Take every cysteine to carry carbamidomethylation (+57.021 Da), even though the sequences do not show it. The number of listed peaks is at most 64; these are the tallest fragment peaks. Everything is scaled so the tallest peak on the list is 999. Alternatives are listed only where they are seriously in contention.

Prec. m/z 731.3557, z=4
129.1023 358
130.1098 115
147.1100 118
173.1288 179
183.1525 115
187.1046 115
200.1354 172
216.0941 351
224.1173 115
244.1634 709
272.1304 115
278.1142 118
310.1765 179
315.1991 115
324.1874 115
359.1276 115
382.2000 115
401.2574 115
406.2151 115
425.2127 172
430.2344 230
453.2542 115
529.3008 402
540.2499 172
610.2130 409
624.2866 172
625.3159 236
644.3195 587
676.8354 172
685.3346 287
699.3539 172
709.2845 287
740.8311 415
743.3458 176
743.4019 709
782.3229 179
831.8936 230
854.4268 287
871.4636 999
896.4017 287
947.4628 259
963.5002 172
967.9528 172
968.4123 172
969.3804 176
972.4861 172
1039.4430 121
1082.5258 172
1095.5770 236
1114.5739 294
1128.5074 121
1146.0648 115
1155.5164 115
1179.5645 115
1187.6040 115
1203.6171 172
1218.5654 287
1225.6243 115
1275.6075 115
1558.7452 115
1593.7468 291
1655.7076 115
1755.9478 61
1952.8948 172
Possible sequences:
  NHDNEVMELRNQISQSGVQVDVDAPK: 99%
PTMs: none
Elemental formula: C120H196N38O45S
Theoretical neutral mass: 2921.3937 Da
Error: -0.0 ppm
Share of listed intensity explained: 53%
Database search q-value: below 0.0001
Observed mass: 2921.394 Da
Peak identities: 129.10 y1-18, 147.11 y1, 224.12 a2, 244.16 y2, 315.20 y3, 430.23 y4, 529.30 y5, 610.21 b5, 644.32 y6, 709.28 b6, 740.83 b12^2, 743.40 y7, 831.89 b14-18^2, 854.43 y8-17, 871.46 y8, 896.40 b15-17^2, 967.95 b17-18^2, 969.38 b8, 1114.57 y11, 1225.62 y12-17, 1593.75 b13, 1952.89 b17

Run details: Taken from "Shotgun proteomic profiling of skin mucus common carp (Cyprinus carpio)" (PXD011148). The material is from Cyprinus carpio. Experimental condition: material: skin mucus; treatment: Ichthyophthirius multifiliis exposure by cohabitation; time: 9 days post-exposure; group: exposed 9 days. Digested with trypsin. Mass spectrometer used: TripleTOF 5600.